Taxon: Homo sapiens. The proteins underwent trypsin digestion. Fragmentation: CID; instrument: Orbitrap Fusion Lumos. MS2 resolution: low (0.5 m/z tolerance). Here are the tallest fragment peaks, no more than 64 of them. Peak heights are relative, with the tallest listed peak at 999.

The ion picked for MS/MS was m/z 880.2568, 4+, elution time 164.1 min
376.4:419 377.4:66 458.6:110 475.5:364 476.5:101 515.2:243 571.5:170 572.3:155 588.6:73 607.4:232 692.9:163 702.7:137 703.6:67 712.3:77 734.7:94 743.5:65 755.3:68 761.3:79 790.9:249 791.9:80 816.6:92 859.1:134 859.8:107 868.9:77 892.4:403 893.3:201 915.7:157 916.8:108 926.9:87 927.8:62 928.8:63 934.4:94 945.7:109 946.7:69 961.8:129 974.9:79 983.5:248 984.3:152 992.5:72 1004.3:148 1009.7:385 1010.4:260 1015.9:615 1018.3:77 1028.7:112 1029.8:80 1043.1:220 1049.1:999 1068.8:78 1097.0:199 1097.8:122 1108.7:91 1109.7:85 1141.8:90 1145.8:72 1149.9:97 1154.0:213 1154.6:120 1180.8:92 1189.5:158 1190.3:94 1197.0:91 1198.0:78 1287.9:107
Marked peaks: 376.4 (y1) | 377.4 (y1 isotope) | 475.5 (y2) | 476.5 (y2 isotope) | 571.5 (y3-NH3 or b9++) | 588.6 (y3) | 702.7 (y4) | 703.6 (y4 isotope) | 712.3 (y10++) | 816.6 (b6) | 868.9 (y13++) | 892.4 (b16++) | 915.7 (b7) | 916.8 (b7 isotope) | 926.9 (b17-H2O++) | 928.8 (y6-NH3) | 945.7 (y6) | 946.7 (y6 isotope) | 983.5 (b18-H2O++) | 992.5 (b18++) | 1028.7 (b8) | 1029.8 (b8 isotope) | 1049.1 (b19++) | 1097.0 (y18++ or b20-H2O++) | 1108.7 (y7) | 1141.8 (b9) | 1154.0 (y19++) | 1189.5 (y20++) | 1197.0 (b22-H2O++)
Ranking:
1. [+229.1629]-LAMLTGVLLANGTLNASILNSLYNENLVK[+229.1629] (0.99)
Calculated mass: 3516.9995 Da
Precursor mass error: -0.4 ppm
Protein: eIF5-mimic protein 2 (BZW1, Q7L1Q6)
Location: 150-178
Taxon: Homo sapiens